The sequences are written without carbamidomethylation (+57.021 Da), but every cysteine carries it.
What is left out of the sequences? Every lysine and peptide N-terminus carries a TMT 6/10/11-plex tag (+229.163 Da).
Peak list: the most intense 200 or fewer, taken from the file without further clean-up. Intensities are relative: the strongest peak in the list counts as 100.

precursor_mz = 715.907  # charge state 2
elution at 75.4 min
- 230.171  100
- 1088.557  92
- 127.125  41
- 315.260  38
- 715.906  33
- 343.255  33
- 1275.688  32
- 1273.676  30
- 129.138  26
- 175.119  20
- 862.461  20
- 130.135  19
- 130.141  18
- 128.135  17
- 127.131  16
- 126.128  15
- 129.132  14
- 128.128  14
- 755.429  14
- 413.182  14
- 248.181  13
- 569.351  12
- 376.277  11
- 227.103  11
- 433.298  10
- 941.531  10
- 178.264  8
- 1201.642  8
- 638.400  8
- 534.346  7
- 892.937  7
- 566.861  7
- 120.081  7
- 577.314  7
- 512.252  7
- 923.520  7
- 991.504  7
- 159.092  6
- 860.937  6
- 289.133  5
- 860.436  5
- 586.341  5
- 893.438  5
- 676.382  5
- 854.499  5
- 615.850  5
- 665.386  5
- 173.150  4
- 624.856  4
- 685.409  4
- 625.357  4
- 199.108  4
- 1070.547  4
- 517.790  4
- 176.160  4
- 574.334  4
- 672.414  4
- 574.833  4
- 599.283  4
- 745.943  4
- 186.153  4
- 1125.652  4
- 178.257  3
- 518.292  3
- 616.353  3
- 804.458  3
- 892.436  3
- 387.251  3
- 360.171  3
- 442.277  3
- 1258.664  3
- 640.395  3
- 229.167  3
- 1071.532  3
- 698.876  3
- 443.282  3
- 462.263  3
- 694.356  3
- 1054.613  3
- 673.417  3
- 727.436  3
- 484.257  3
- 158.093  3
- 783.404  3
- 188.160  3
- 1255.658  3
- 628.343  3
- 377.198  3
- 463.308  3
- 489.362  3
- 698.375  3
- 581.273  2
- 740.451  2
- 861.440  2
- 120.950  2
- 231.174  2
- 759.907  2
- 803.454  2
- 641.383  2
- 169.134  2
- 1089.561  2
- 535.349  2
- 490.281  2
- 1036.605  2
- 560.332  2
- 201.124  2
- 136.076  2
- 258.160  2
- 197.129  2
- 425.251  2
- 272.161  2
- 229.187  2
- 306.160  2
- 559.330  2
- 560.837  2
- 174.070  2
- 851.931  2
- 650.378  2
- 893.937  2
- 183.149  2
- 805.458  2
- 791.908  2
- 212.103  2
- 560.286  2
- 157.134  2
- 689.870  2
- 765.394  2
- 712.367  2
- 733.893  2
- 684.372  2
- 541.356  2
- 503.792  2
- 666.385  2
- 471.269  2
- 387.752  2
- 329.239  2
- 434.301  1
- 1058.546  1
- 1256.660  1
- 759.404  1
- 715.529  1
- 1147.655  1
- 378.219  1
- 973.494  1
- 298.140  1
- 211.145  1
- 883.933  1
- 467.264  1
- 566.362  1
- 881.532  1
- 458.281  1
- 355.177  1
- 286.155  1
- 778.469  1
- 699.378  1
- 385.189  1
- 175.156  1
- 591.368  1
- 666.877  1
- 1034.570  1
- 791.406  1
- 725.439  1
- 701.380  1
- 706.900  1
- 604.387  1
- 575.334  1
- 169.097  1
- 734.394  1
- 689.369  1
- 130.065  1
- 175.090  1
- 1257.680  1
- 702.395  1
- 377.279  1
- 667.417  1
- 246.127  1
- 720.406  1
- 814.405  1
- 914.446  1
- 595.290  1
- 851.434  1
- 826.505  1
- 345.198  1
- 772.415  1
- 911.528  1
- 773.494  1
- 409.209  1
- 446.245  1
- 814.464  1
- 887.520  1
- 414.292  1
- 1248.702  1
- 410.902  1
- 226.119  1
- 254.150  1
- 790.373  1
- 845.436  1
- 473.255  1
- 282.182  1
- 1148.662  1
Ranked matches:
- LPEWVSLAMR - 0.99
Theoretical neutral mass: 1429.7954 Da | Matched intensity: 61% | Cleavages seen: 9 of 9 | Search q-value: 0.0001 | Precursor neutral mass: 1429.799 Da
Identified fragments:
reporter	126.13
reporter	127.13
reporter	127.13
reporter	128.13
reporter	128.14
reporter	129.13
reporter	129.14
reporter	130.14
reporter	130.14
y1-NH3+	158.09
imm(W)	159.09
y1+	175.12
int PE-CO	199.11
int SL	201.12
int PE	227.10
cleaved tag	230.17
cleaved tag 13C	231.17
int SLA-H2O	254.15
int WV-CO	258.16
int SLA	272.16
int WV	286.16
y2-NH3+	289.13
y2+	306.16
a1+	315.26
b1+	343.26
y3-NH3+	360.17
y3+	377.20
int PEW	413.18
y4-NH3+	473.26
y4+	490.28
int PEWV	512.25
a3+	541.36
y5-NH3+	560.29
b3+	569.35
y5+	577.31
int PEWVS	599.28
y6+	676.38
parent-H2O++	706.90
int PEWVSL	712.37
parent++	715.91
a4+	727.44
b4+	755.43
a5+	826.51
y7-NH3+	845.44
b5+	854.50
y7+	862.46
b6-H2O+	923.52
b6+	941.53
y8-H2O+	973.49
y8+	991.50
b7-H2O+	1036.61
b7+	1054.61
y9-H2O+	1070.55
y9-NH3+	1071.53
y9+	1088.56
y9+ 13C	1089.56
b8+	1125.65

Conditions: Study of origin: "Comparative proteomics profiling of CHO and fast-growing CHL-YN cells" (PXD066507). Source species: Cricetulus griseus. Experimental condition: tmt channels: CHO-K1-IgG cells, CHL-YN-IgG cells, lung tissue (triplicates); fraction: 24. Digestion of the proteins employed trypsin. Spectra were acquired by HCD fragmentation; the instrument was Orbitrap Fusion Lumos.